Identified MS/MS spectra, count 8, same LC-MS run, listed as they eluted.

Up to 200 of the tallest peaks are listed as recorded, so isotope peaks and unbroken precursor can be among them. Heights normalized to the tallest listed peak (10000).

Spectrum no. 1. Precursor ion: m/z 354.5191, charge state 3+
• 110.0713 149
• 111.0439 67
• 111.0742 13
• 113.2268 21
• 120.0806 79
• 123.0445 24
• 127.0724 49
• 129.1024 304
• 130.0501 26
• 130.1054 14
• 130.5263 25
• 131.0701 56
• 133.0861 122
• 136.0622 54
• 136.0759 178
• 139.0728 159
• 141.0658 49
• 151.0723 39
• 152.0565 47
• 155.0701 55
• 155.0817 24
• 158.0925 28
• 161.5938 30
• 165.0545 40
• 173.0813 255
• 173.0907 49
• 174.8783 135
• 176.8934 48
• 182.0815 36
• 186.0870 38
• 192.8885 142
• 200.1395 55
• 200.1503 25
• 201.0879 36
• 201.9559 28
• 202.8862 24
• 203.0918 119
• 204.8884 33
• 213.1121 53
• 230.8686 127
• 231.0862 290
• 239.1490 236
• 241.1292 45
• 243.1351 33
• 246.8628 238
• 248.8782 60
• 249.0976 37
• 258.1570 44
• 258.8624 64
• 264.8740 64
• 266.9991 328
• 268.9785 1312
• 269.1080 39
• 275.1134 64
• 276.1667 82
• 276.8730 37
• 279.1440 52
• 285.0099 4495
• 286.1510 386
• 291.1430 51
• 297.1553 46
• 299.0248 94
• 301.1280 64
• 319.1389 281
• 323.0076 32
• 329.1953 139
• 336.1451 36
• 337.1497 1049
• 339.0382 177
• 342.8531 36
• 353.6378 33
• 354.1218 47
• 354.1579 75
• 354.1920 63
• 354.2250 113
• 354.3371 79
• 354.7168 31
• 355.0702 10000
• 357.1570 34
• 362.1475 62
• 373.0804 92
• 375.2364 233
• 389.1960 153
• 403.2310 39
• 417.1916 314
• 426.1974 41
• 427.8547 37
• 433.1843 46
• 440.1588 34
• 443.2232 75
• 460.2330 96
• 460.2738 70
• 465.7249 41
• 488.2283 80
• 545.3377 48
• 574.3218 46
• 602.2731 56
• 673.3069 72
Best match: REMANAKEI (90%)
Modified residues: none | Precursor mass error: +1.8 ppm | Cleavages seen: 6 of 8 | Source protein: Tartrate-resistant acid phosphatase type 5 (ACP5, P13686)
Identified fragments:
m/z 286.1510: b2
m/z 417.1916: b3
m/z 389.1960: a3
m/z 460.2330: a4
m/z 488.2283: b4
m/z 673.3069: b6
m/z 460.2738: y4
m/z 602.2731: b5
m/z 574.3218: y5
m/z 258.1570: a2
m/z 465.7249: b8^2
m/z 243.1351: y2-H2O

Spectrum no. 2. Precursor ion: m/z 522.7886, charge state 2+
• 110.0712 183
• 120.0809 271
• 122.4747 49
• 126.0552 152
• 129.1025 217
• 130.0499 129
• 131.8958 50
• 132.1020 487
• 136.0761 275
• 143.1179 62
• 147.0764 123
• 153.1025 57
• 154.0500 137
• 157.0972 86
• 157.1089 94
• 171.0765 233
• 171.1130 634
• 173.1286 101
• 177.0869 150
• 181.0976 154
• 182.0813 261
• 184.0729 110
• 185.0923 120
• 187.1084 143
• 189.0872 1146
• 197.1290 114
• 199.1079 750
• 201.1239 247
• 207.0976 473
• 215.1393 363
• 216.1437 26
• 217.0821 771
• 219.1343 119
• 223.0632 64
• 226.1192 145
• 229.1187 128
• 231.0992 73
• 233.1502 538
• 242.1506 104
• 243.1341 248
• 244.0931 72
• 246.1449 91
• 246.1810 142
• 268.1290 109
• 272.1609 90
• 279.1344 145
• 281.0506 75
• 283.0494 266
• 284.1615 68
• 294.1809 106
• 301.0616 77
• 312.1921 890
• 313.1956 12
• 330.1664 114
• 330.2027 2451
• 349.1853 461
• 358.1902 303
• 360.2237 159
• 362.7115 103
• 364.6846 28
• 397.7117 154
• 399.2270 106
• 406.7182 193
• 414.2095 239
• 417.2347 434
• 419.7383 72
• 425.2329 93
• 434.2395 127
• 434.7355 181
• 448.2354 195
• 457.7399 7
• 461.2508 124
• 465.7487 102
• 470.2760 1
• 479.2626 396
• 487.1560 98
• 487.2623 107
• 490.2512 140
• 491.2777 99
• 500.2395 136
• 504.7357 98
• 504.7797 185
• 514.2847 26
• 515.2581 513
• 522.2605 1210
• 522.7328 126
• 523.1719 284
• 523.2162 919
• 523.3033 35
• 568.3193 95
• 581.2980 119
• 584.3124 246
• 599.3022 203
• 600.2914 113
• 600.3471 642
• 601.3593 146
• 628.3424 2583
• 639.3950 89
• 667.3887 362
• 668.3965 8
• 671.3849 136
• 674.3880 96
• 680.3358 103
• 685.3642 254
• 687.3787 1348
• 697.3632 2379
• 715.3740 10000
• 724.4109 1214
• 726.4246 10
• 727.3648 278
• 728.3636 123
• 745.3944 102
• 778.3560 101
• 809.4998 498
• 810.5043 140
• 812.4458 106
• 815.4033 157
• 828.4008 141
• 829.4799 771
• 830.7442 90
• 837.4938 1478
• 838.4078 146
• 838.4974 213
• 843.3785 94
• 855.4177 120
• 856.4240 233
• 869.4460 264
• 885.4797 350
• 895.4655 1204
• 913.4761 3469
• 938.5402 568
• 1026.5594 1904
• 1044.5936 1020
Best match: REQTLSPTI (99%)
Modified residues: none | Precursor mass error: +1.5 ppm | Cleavages seen: 6 of 8 | Source protein: Protein transport protein Sec31A (SEC31A, O94979)
Identified fragments:
m/z 715.3740: b6
m/z 913.4761: b8
m/z 628.3424: b5
m/z 330.2027: y3
m/z 697.3632: b6-H2O
m/z 687.3787: a6
m/z 895.4655: b8-H2O
m/z 312.1921: y3-H2O
m/z 199.1079: internal PT
m/z 600.3471: a5
m/z 171.1130: internal PT-CO
m/z 233.1502: y2
m/z 515.2581: b4
m/z 132.1020: y1
m/z 349.1853: b6-H2O^2
m/z 417.2347: y4
m/z 215.1393: y2-H2O
m/z 885.4797: a8
m/z 358.1902: b6^2
m/z 201.1239: internal LS
m/z 414.2095: b3
m/z 448.2354: b8-H2O^2
m/z 406.7182: b7^2
m/z 181.0976: internal PT-H2O
m/z 397.7117: b7-H2O^2
m/z 185.0923: internal SP
m/z 487.2623: a4
m/z 399.2270: y4-H2O
m/z 173.1286: internal LS-CO
m/z 157.0972: internal SP-CO
m/z 216.1437: y2-H2O+i
m/z 313.1956: y3-H2O+i

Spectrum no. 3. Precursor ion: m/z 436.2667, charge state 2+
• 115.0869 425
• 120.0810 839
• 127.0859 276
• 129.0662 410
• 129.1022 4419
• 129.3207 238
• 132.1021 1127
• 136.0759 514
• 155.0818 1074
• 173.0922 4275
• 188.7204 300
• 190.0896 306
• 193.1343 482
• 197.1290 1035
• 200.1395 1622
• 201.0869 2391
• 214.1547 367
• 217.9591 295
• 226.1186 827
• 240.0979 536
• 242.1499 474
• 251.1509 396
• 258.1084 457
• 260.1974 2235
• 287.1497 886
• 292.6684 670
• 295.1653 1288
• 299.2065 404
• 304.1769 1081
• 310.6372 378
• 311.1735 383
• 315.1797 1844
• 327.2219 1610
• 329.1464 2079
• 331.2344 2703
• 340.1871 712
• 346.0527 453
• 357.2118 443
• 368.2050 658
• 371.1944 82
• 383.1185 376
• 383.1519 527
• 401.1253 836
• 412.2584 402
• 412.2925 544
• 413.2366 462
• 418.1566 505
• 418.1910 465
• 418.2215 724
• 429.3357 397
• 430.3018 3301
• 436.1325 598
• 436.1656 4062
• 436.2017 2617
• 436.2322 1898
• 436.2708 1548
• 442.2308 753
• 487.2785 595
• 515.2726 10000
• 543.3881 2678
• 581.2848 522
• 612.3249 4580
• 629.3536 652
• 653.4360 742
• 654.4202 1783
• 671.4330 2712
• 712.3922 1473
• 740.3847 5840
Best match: AEQIVAKI (99%)
Modified residues: none | Precursor mass error: +1.6 ppm | Cleavages seen: 6 of 7 | Source protein: Rho guanine nucleotide exchange factor 12 (ARHGEF12, Q9NZN5)
Identified fragments:
m/z 173.0922: a2
m/z 430.3018: y4
m/z 331.2344: y3
m/z 543.3881: y5
m/z 201.0869: b2
m/z 260.1974: y2
m/z 329.1464: b3
m/z 654.4202: y6-NH3
m/z 132.1021: y1
m/z 442.2308: b4
m/z 412.2925: y4-H2O
m/z 299.2065: internal VAK
m/z 412.2584: internal QIVA
m/z 371.1944: internal EQI

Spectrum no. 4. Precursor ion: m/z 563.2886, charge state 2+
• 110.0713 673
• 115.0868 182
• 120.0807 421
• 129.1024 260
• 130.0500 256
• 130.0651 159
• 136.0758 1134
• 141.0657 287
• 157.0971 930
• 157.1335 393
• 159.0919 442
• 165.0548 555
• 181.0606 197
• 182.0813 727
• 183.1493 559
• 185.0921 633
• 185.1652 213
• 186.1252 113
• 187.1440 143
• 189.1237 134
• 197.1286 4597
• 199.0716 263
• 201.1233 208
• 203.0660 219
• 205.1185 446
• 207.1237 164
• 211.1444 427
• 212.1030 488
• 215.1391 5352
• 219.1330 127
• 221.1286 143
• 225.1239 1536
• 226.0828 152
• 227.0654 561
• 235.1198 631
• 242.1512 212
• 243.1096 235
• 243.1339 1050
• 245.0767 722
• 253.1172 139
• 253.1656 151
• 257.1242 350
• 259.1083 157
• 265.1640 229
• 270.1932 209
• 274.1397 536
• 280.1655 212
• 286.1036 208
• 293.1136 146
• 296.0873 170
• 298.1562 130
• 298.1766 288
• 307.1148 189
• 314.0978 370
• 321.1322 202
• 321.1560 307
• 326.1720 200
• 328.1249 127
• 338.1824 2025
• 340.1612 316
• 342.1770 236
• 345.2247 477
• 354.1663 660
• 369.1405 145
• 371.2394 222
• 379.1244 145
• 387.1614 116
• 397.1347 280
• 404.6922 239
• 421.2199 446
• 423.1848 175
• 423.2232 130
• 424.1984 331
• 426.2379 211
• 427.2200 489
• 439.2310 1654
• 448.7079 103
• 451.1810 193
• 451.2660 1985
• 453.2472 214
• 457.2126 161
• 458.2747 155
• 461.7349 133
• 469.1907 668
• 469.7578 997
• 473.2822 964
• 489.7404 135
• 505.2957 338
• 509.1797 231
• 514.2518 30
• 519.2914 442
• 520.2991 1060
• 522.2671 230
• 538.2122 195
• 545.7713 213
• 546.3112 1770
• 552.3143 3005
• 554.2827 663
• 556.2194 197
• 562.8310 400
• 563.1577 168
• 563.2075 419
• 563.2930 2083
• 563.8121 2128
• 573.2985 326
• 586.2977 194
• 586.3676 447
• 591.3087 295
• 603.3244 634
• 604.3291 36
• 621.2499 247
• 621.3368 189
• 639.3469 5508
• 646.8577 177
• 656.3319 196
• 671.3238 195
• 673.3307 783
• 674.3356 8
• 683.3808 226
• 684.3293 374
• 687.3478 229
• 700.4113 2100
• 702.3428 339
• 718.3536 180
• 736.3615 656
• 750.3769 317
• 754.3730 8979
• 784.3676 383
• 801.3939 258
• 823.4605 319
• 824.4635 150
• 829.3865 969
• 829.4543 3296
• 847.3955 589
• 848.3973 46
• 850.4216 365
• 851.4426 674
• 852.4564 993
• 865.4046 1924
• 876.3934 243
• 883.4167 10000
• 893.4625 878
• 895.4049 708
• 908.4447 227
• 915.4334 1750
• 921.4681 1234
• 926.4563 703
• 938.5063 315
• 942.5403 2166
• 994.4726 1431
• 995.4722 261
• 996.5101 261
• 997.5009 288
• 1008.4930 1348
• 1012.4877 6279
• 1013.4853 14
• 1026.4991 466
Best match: LPNQSFPHSV (99%)
Modified residues: none | Precursor mass error: +1.1 ppm | Cleavages seen: 9 of 9 | Source protein: Forkhead box protein O1 (FOXO1, Q12778)
Identified fragments:
m/z 1012.4877: y9
m/z 563.2930: precursor^2
m/z 915.4334: y8
m/z 439.2310: y4
m/z 994.4726: y9-H2O
m/z 1008.4930: b9
m/z 921.4681: b8
m/z 893.4625: a8
m/z 673.3307: y6
m/z 110.0713: H immonium
m/z 554.2827: precursor-H2O^2
m/z 183.1493: a2
m/z 205.1185: y2
m/z 421.2199: y4-H2O
m/z 211.1444: b2
m/z 120.0807: F immonium
m/z 784.3676: y7-NH3
m/z 995.4722: y9-H2O+i
m/z 801.3939: y7
m/z 342.1770: y3
m/z 522.2671: b5-H2O
m/z 687.3478: b6
m/z 453.2472: b4
m/z 586.2977: y5
m/z 1013.4853: y9+i
m/z 674.3356: y6+i
Likely interfering peptide: SPIENIQRVA [z=2] - b2 185.0921, y2 189.1237, b3 298.1766, y3 345.2247, b4 427.2200, y4 473.2822, y5 586.3676, y6 700.4113, y7 829.4543, b8 938.5063, y8 942.5403

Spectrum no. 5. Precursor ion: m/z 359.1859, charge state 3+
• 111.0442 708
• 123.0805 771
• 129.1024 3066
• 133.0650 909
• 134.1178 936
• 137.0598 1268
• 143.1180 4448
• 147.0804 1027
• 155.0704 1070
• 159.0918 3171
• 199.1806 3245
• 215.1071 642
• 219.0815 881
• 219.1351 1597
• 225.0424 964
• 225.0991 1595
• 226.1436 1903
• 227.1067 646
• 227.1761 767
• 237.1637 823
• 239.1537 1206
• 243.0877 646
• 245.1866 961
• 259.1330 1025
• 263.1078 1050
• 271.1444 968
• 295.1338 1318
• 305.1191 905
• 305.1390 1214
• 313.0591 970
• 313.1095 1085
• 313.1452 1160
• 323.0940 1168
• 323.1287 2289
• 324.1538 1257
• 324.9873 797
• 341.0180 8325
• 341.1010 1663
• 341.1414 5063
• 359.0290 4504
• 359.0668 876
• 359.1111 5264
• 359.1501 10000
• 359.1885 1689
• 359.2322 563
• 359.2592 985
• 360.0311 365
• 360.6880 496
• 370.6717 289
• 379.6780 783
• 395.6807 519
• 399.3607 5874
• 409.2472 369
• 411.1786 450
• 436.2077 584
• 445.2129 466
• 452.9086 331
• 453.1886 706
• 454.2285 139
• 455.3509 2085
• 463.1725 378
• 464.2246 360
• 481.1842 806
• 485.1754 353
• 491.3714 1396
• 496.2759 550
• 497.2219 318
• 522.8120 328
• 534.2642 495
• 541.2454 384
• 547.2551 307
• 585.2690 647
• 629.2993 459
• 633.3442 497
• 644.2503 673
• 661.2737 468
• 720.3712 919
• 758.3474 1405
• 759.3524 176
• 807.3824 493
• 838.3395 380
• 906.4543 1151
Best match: KEHSFEVSL (90%)
Modified residues: none | Precursor mass error: +1.2 ppm | Cleavages seen: 3 of 8 | Source protein: Cell division cycle and apoptosis regulator protein 1 (CCAR1, Q8IX12)
Identified fragments:
m/z 359.1885: precursor^3
m/z 219.1351: y2
m/z 758.3474: b6
m/z 379.6780: b6^2
m/z 629.2993: b5
m/z 464.2246: b4-H2O
m/z 370.6717: b6-H2O^2
m/z 759.3524: b6+i

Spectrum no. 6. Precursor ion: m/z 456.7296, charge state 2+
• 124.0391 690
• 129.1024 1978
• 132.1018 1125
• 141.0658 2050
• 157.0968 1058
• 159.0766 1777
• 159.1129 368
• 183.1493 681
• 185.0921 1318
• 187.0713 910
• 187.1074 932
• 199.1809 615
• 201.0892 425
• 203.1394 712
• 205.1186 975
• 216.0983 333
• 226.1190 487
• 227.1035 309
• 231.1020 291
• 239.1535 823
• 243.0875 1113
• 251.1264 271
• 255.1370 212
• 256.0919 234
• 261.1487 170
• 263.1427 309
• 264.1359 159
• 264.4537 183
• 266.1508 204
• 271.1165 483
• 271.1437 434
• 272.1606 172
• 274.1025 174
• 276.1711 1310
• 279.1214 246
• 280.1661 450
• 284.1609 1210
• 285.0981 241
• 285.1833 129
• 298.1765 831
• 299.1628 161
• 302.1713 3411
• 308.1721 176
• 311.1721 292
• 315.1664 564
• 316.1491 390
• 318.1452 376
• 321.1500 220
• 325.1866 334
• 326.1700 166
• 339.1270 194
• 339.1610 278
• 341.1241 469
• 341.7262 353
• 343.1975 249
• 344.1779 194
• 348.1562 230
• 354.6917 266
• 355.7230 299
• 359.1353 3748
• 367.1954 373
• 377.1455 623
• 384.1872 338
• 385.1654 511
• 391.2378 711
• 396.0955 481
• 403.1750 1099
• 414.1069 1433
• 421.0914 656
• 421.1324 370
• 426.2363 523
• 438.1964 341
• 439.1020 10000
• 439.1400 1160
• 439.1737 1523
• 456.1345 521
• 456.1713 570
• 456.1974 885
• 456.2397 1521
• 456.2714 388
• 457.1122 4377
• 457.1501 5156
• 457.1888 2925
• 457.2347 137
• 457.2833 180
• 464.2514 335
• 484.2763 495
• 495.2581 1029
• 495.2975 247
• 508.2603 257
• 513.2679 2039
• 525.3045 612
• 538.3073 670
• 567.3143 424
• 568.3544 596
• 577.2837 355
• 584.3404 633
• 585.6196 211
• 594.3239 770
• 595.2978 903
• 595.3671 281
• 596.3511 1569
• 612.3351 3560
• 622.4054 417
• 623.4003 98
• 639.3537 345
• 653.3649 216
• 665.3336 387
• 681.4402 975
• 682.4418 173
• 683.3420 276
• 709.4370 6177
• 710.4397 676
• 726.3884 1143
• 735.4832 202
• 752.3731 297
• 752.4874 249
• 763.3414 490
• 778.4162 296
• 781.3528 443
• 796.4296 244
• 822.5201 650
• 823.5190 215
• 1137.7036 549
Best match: GESTFKMI (90%)
Modified residues: none | Precursor mass error: +2.6 ppm | Cleavages seen: 6 of 7 | Source protein: Programmed cell death protein 4 (PDCD4, Q53EL6)
Identified fragments:
m/z 159.0766: a2
m/z 726.3884: y6
m/z 132.1018: y1
m/z 187.0713: b2
m/z 391.2378: y3
m/z 538.3073: y4
m/z 763.3414: b7-H2O
m/z 781.3528: b7
m/z 639.3537: y5
m/z 263.1427: y2
m/z 311.1721: y5-H2O^2
m/z 354.6917: y6-H2O^2
m/z 256.0919: b3-H2O
m/z 274.1025: b3

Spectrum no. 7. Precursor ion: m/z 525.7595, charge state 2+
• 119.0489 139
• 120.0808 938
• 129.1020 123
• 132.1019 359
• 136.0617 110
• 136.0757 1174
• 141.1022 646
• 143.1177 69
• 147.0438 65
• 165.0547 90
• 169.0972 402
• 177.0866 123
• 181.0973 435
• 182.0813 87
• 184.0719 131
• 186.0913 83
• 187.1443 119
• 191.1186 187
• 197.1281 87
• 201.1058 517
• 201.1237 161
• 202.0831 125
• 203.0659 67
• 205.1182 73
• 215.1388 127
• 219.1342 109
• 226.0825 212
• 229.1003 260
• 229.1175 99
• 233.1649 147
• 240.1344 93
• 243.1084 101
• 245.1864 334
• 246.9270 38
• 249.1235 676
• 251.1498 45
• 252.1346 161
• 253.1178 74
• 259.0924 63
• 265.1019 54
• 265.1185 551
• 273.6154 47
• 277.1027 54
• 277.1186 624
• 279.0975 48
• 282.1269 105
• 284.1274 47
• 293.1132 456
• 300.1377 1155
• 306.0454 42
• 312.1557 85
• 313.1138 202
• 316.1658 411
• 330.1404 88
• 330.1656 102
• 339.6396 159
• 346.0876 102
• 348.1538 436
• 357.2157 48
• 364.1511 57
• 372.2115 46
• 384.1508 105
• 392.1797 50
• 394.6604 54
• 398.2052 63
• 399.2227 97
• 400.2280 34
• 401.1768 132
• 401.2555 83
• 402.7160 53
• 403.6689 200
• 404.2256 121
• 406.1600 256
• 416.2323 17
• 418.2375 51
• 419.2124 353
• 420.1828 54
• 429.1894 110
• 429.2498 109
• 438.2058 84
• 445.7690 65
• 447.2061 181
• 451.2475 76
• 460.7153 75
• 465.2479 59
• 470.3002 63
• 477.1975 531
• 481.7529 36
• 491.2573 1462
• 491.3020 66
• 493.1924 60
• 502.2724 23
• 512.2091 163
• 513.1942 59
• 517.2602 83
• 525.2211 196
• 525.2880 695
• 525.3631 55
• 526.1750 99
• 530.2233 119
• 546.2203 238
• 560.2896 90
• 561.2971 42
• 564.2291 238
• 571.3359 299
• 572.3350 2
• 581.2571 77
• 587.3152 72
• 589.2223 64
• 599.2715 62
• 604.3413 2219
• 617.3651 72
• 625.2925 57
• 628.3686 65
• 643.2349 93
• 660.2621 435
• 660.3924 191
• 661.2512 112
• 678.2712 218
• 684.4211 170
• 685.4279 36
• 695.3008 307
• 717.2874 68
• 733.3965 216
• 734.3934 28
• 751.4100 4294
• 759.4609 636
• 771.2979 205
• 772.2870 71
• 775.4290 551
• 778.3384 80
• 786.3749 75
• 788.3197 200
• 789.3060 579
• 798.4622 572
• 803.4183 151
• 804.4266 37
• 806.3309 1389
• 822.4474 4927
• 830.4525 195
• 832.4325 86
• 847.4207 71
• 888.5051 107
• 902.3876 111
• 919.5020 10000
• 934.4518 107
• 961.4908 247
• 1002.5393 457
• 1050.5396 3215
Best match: FEEASNQLI (90%)
Modified residues: none | Precursor mass error: +1.4 ppm | Cleavages seen: 7 of 8 | Source protein: X-ray repair cross-complementing protein 5 (XRCC5, P13010)
Identified fragments:
m/z 806.3309: b7
m/z 120.0808: F immonium
m/z 249.1235: a2
m/z 277.1186: b2
m/z 789.3060: b7-NH3
m/z 477.1975: b4
m/z 660.2621: b6-H2O
m/z 132.1019: y1
m/z 245.1864: y2
m/z 406.1600: b3
m/z 546.2203: b5-H2O
m/z 564.2291: b5
m/z 678.2712: b6
m/z 788.3197: b7-H2O
m/z 661.2512: b6-NH3
m/z 902.3876: b8-NH3
m/z 778.3384: a7
Likely interfering peptide: VEKIDFDSV [z=2] - y2 205.1182, b2 229.1175, b3 357.2157, b4 470.3002, b7 847.4207, b8 934.4518

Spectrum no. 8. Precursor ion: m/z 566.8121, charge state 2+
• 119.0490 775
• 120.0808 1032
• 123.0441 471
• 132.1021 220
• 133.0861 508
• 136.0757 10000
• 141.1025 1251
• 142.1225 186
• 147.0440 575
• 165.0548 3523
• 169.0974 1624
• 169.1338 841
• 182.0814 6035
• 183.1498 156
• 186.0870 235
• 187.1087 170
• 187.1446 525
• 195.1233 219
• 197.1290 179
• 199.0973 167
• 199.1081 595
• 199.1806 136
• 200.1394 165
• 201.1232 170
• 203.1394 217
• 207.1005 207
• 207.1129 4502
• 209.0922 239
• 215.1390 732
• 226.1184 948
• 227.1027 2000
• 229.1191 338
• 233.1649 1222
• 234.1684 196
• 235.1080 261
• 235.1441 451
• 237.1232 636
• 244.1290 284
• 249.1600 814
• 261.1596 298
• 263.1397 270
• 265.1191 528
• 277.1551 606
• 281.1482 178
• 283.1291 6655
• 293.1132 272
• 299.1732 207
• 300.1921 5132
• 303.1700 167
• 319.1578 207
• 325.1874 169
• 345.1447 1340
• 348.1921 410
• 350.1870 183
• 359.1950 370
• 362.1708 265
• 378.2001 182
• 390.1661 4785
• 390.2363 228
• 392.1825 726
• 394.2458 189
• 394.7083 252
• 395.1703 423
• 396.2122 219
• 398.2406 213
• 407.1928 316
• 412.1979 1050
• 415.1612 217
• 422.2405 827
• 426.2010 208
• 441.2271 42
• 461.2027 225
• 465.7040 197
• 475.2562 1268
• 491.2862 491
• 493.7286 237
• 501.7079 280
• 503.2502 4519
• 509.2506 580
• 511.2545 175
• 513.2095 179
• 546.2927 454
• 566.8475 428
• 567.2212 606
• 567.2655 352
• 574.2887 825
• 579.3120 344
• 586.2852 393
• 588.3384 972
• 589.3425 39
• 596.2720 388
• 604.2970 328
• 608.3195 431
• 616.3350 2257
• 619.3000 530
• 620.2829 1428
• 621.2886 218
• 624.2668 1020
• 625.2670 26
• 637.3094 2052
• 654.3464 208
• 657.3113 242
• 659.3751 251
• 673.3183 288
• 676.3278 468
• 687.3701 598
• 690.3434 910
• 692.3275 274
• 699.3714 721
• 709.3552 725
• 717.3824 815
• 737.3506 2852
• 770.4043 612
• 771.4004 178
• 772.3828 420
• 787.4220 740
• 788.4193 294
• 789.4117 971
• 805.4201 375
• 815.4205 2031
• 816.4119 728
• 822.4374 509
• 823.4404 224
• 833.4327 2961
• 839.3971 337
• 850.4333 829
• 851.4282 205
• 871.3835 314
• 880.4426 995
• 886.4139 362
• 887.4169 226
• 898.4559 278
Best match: QPWPQPVPAL (99%)
Modified residues: none | Precursor mass error: +1.7 ppm | Cleavages seen: 7 of 9 | Source protein: Protein transport protein Sec16A (SEC16A, O15027)
Identified fragments:
m/z 300.1921: y3
m/z 833.4327: b7
m/z 637.3094: b5
m/z 815.4205: b7-H2O
m/z 620.2829: b5-NH3
m/z 412.1979: b3
m/z 226.1184: b2
m/z 816.4119: b7-NH3
m/z 509.2506: b4
m/z 619.3000: b5-H2O
m/z 395.1703: b3-NH3
m/z 209.0922: b2-NH3
m/z 132.1021: y1
m/z 621.2886: b5-NH3+i
m/z 203.1394: y2

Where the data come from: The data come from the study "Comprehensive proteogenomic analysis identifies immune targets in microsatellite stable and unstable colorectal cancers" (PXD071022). The analysed material came from Homo sapiens. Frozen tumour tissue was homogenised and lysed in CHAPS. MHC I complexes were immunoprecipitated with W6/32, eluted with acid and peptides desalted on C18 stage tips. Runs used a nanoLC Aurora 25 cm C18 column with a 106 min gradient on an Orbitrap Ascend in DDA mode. The sample: material: primary tumor tissue (large intestine); clinical group: mucinous adenocarcinoma; extract: HLA class I peptides (W6/32 immunoprecipitation). Keep in mind that nobody digested this sample with a protease before measuring it. Instrument = Orbitrap Ascend.